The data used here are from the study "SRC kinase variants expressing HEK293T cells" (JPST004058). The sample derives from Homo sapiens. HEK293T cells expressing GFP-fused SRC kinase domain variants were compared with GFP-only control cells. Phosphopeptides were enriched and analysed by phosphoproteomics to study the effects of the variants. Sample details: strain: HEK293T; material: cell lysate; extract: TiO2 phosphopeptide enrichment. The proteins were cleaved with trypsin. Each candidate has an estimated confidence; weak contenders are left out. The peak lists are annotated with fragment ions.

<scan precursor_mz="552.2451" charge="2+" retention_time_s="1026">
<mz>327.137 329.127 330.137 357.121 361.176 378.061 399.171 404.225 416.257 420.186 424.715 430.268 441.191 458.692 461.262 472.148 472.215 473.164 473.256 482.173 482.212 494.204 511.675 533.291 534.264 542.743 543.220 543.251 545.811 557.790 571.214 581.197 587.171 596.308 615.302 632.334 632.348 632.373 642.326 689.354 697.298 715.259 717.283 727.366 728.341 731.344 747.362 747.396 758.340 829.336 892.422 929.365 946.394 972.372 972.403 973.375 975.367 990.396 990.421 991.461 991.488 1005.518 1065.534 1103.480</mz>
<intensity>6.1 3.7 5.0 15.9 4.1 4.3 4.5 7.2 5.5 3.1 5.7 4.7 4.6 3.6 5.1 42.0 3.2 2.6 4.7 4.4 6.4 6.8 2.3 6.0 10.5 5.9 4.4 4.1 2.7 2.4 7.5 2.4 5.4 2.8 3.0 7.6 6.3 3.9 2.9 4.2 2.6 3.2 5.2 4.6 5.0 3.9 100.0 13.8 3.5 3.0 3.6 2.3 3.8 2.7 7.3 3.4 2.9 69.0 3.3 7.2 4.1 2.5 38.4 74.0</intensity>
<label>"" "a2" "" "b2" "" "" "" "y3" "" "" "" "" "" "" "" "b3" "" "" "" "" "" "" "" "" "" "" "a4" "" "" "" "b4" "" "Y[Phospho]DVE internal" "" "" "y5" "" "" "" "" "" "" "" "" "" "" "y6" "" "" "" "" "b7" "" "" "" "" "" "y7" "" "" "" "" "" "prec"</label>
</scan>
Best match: IY[Phospho]DVEQTR (secure, 99%)
Formula: C44H71N12O19P
Calculated monoisotopic mass: 1102.4696 Da
Mass error: +5.5 ppm
Cleavages seen: 6 of 7
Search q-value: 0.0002
Protein match: Ras GTPase-activating-like protein IQGAP2 (IQGAP2, Q13576)
Position in protein: 92-99
Species: Homo sapiens
Residues whose order the peaks leave open: Q6-T7